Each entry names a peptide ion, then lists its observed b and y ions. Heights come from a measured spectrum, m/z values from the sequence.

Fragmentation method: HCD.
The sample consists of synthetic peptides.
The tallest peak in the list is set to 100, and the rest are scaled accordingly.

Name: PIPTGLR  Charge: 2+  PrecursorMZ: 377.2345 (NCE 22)
175.119 1 y(1)
211.144 23 b(2)
272.166 23 y(5)++
345.224 1 y(3)
446.272 3 y(4)
543.325 100 y(5)
656.409 2 y(6)

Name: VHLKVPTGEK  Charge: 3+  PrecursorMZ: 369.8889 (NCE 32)
147.113 38 y(1)
237.135 100 b(2)
239.660 19 b(4)++
266.142 54 y(5)++
276.155 8 y(2)
289.195 5 b(5)++
333.177 45 y(3)
337.721 1 b(6)++
350.219 49 b(3)
379.724 2 y(7)++
434.225 63 y(4)
436.266 1 y(8)++
478.314 16 b(4)
504.795 4 y(9)++
531.277 75 y(5)
577.382 5 b(5)
630.346 14 y(6)
758.441 6 y(7)
871.525 2 y(8)

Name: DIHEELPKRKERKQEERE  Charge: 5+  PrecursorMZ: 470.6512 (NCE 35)
148.060 3 y(1)
229.118 1 b(2)
304.162 2 y(2)
312.635 1 b(5)++
366.177 5 b(3)
433.204 3 y(3)
463.252 2 y(10)+++
487.754 2 y(7)++
495.220 5 b(4)
505.950 10 y(11)+++
538.301 100 y(12)+++
559.801 2 b(9)++
575.995 9 y(13)+++
616.323 2 y(9)++
619.010 13 y(14)+++
624.262 12 b(5)
662.024 17 y(15)+++

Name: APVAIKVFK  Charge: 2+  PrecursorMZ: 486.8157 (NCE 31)
147.113 12 y(1)
169.097 40 b(2)
268.166 21 b(3)
294.181 12 y(2)
339.203 11 b(4)
353.237 3 y(6)++
393.250 11 y(3)
402.771 11 y(7)++
451.297 100 y(8)++
452.287 5 b(5)
521.345 15 y(4)
580.382 2 b(6)
634.429 20 y(5)
679.450 4 b(7)
705.466 86 y(6)
804.534 62 y(7)
826.519 3 b(8)
901.587 8 y(8)

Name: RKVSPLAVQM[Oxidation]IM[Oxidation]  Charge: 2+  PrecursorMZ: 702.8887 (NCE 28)
166.053 40 y(1)
279.137 47 y(2)
285.203 4 b(2)
376.742 2 b(7)++
384.272 18 b(3)
426.173 26 y(3)
426.277 4 b(8)++
471.304 16 b(4)
490.306 25 b(9)++
554.231 23 y(4)
563.824 100 b(10)++
620.366 67 b(11)++
653.300 11 y(5)
681.441 23 b(6)
724.337 7 y(6)
752.478 33 b(7)
851.546 56 b(8)
934.474 9 y(8)
979.605 37 b(9)
1021.506 7 y(9)
1126.640 25 b(10)
1239.724 9 b(11)

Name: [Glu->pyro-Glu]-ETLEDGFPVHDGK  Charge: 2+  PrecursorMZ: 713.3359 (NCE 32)
147.113 8 y(1)
204.134 17 y(2)
213.087 1 b(2)
319.161 24 y(3)
326.171 18 b(3)
326.674 6 y(6)++
400.208 5 y(7)++
428.719 3 y(8)++
455.214 15 b(4)
456.220 56 y(4)
486.233 2 y(9)++
550.754 2 y(10)++
555.289 7 y(5)
570.241 8 b(5)
607.296 1 y(11)++
627.262 16 b(6)
652.341 100 y(6)
774.330 2 b(7)
799.410 9 y(7)
856.431 31 y(8)
971.458 26 y(9)
1100.501 8 y(10)
1107.510 1 b(10)
1222.537 3 b(11)

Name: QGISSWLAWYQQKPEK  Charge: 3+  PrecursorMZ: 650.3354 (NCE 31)
147.113 38 y(1)
186.087 22 b(2)
187.108 4 y(3)++
276.155 5 y(2)
299.171 17 b(3)
373.208 81 y(3)
386.203 3 b(4)
460.745 24 y(7)++
501.303 31 y(4)
553.785 46 y(8)++
589.304 54 y(9)++
629.362 32 y(5)
645.846 47 y(10)++
659.315 7 b(6)
738.885 61 y(11)++
757.420 48 y(6)
772.399 4 b(7)
782.401 39 y(12)++
825.917 64 y(13)++
843.436 12 b(8)
882.459 11 y(14)++
910.970 9 y(15)++
920.484 100 y(7)
1106.563 68 y(8)
1177.600 62 y(9)
1290.684 15 y(10)

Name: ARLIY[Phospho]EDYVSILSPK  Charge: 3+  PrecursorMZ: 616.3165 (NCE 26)
147.113 4 y(1)
244.166 14 y(2)
331.198 24 y(3)
372.237 4 y(7)++
444.282 14 y(4)
454.314 13 b(4)
471.210 9 b(7)++
552.742 10 b(8)++
557.366 11 y(5)
644.398 100 y(6)
645.792 4 b(10)++
697.343 8 b(5)
743.466 28 y(7)
826.386 5 b(6)
906.529 4 y(8)
941.413 50 b(7)
1021.556 4 y(9)
1104.476 50 b(8)
1203.545 3 b(9)

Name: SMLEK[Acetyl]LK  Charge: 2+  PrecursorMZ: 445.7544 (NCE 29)
147.113 4 y(1)
219.080 26 b(2)
260.197 5 y(2)
332.164 2 b(3)
336.718 6 y(5)++
402.238 2 y(6)++
430.302 17 y(3)
559.345 34 y(4)
672.429 100 y(5)
803.470 4 y(6)